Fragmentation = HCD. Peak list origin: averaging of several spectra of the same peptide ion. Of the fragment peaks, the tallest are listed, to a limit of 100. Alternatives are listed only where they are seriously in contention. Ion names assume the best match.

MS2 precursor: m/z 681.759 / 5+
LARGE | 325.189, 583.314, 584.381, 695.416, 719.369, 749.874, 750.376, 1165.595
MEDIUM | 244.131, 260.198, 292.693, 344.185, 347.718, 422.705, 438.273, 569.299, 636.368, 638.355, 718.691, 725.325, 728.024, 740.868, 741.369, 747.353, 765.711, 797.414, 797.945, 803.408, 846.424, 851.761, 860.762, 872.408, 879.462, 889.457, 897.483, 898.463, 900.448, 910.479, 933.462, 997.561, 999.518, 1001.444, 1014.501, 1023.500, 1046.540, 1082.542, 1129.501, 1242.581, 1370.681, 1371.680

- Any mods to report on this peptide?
  Yes. What should be reported: deamidation on N21.

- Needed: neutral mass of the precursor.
  Subtract 1.00728 from the m/z and multiply the result by 5: 3403.759 Da.

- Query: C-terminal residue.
  Lysine, symbol K.

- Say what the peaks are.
  - y(2), 260.198
- y(5)++, 292.693
- PNL internal, 325.189
- PNLL internal, 438.273
- y(5), 584.381
- y(6)-NH3, 695.416
- b(5), 725.325
- b(18)+++, 728.024
- b(12)-H2O++, 740.868
- b(12)-NH3++, 741.369
- b(12)++, 749.874
- b(12)++ 13C, 750.376
- b(19)+++, 765.711
- b(20)+++, 803.408
- b(22)+++, 860.762
- b(6), 872.408
- b(23)+++, 898.463
- y(9), 997.561
- b(7), 1001.444
- b(17)-NH3++, 1014.501
- b(9), 1129.501
- b(10), 1242.581
- b(11), 1370.681
- b(11) 13C, 1371.680

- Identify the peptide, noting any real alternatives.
  YFREEFEAGIKQPFSNTHLIN[Deamidated]GIQPNLLK
Reliability: 0.95

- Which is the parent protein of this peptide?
  NADH-quinone oxidoreductase subunit F (nuoF, P31979), residues 414 to 442.

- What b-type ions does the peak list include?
  b5, b6, b7, b9, b10, b11, b12, b18, b19, b20, b22 and b23.